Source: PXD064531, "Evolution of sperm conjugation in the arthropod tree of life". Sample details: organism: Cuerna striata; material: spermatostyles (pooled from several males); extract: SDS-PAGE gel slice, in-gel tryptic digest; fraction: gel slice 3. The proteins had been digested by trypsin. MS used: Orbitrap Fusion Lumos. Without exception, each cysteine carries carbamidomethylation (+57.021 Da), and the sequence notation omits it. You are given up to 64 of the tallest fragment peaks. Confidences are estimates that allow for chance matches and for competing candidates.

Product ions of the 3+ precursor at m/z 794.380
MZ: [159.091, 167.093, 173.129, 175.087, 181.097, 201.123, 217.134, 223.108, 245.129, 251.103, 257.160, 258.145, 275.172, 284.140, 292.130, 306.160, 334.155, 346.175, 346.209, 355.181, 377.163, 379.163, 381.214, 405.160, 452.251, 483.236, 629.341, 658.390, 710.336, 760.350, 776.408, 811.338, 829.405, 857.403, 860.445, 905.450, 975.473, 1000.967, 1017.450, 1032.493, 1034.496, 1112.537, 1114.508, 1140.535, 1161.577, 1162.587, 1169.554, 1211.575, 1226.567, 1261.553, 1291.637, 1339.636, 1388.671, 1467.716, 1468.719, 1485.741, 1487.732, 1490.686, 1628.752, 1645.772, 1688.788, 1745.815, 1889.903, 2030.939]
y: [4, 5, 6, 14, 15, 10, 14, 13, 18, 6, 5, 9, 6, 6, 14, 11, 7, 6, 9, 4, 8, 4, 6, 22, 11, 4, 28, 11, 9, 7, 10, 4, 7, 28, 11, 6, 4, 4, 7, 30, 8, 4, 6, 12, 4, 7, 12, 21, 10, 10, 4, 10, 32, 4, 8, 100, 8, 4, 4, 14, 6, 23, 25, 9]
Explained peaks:
* 159.091 = W immonium
* 173.129 = a2
* 201.123 = b2
* 217.134 = int PF-CO
* 223.108 = int SY-CO
* 245.129 = int PF
* 251.103 = int SY
* 257.160 = y2-H2O
* 258.145 = y2-NH3
* 275.172 = y2
* 284.140 = int PW
* 292.130 = int YQ
* 346.175 = b3-H2O
* 346.209 = y3
* 379.163 = int SYQ
* 405.160 = int PFC
* 452.251 = int PPEK
* 483.236 = int PWAQ
* 629.341 = y5
* 710.336 = int PPEKEE
* 760.350 = int PEKEEF
* 776.408 = y6
* 905.450 = y7
* 1000.967 = y16-NH3++
* 1034.496 = y8
* 1162.587 = y9
* 1291.637 = y10
* 1388.671 = y11
* 1467.716 = y12-H2O
* 1468.719 = y12-NH3
* 1485.741 = y12
* 1628.752 = y13-NH3
* 1645.772 = y13
* 1889.903 = y15
Candidate: LSYQPFCPPEKEEFPWAQK (confidence 99%)
Modifications: only the fixed ones | Theoretical neutral mass: 2380.1198 Da | Matched intensity: 59% | Observed mass: 2380.118 Da | Order not fixed by the main ion series: L1-S2, Y3-Q4, P5-F6, P15-W16, Q18-K19